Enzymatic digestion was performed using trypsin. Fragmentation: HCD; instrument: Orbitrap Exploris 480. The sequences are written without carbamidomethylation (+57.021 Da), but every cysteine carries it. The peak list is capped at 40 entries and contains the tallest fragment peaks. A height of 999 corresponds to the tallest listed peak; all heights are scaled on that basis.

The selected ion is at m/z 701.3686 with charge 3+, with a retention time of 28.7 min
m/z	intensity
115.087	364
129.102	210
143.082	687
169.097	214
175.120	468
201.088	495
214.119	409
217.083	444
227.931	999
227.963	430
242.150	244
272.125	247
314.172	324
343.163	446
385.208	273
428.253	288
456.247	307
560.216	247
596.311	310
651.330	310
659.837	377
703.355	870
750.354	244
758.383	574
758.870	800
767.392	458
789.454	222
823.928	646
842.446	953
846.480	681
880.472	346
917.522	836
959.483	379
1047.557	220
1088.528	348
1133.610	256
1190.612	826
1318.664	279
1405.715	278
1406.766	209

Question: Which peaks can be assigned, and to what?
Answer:
- 175.12: y1 +R
- 789.45: y7
- 846.48: y8 +G
- 917.52: y9 +A
- 1133.61: y11 +SQ(deam)
- 1190.61: y12 +G
- 1318.66: y13 +Q
- 659.84: y13^2
- 1405.72: y14 +S
- 703.36: y14^2
- 767.39: y15^2 +Q
- 823.93: y16^2 +L
- 880.47: y17^2 +L
- 143.08: b2 +AA
- 214.12: b3 +A
- 343.16: b4 +E
- 456.25: b5 +L
- 651.33: y13-NH3^2
- 758.38: y15-H2O^2
- 758.87: y15-NH3^2
- 115.09: a2
- 428.25: a5
- 201.09: internal AE
- 217.08: internal SQ(deam)
- 242.15: internal LQ
- 272.13: internal AAE
- 314.17: internal AEL
- 385.21: internal AAEL

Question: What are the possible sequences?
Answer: AAAELLQSQGSQ(deam)AGGSQTLKR (fairly high)

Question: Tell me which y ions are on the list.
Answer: y1, y7, y8, y9, y11, y12, y13, y14, y15, y16 and y17.

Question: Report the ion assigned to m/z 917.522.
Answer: m/z 917.522, ion y9, the last 9 residues (AGGSQTLKR), charge 1+.

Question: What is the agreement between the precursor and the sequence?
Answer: m/z (calc) = 701.3661; error = +3.6 ppm.

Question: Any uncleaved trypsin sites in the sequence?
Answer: 1 left uncut: after K20.